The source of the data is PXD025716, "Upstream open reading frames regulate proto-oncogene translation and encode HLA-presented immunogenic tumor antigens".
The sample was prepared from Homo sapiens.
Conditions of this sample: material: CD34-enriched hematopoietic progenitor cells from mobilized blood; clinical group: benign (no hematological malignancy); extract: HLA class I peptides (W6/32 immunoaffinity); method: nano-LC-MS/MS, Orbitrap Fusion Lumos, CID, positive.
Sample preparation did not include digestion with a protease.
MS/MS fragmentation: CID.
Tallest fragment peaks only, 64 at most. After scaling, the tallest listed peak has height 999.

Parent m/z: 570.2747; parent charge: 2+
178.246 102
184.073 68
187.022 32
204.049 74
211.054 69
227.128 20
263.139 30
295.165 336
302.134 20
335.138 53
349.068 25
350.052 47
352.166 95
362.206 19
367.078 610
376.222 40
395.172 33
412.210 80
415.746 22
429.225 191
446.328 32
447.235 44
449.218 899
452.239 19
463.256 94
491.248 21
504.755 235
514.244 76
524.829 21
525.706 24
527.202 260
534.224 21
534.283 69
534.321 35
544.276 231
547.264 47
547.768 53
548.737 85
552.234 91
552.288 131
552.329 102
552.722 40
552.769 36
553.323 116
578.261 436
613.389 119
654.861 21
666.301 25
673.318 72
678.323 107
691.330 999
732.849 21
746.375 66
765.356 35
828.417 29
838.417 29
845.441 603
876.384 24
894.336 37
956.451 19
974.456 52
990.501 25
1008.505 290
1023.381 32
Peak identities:
ion	m/z
y2 +WF	352.166
y3 +P	449.218
y4 +E	578.261
y6 +FL	838.417
b3 +AET	302.134
b6 +FLE	691.330
b8 +PW	974.456
b5-H2O	544.276
b6-H2O	673.318
b8-H2O	956.451
internal TFL	362.206
internal ETFL	491.248
Proposed peptides:
* AETFLEPWF, very strong
Modifications: none; Explained intensity: 37%; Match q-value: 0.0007; Source protein: THUMP domain-containing protein 1 (THUMPD1, Q9NXG2); Position in protein: 180-188; Measured neutral mass: 1138.535 Da; Order not shown by the fragments: A1-T3, F4-L5